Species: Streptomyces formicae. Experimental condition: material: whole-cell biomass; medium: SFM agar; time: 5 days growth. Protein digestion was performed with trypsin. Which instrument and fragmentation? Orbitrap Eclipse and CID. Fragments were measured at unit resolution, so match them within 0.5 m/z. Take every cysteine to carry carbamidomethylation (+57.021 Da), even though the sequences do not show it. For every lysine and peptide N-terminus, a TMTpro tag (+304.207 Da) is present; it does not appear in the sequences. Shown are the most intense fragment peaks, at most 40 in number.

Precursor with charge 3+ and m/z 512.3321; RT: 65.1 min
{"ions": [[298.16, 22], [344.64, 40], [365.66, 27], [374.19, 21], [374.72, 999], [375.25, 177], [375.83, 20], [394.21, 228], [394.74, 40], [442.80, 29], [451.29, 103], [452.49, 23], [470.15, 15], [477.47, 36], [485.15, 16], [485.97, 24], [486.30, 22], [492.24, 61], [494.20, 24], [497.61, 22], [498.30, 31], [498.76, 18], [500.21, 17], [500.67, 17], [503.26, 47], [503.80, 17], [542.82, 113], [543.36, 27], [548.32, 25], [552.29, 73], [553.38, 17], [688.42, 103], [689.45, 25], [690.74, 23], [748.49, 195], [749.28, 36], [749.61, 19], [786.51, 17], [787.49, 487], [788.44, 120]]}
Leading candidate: IAAAGVPVTK (99%)
Calculated mass: 1533.9740 Da | Matched intensity: 74% | Backbone bonds with an ion: 5 of 9 | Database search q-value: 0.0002 | From protein: Bifunctional purine biosynthesis protein PurH (purH, A0A291QEP5) | Position in protein: 47-56 | Taxon: Streptomyces formicae | Observed mass: 1533.974 Da | Order taken from the database: I1-G5
Identified fragments:
y4^2	374.72
b6^2	394.21
b7^2	442.80
y1	451.29
b9^2	542.82
y2	552.29
y2 M+1	553.38
b5	688.42
b5 M+1	689.45
y4	748.49
b6	787.49
b6 M+1	788.44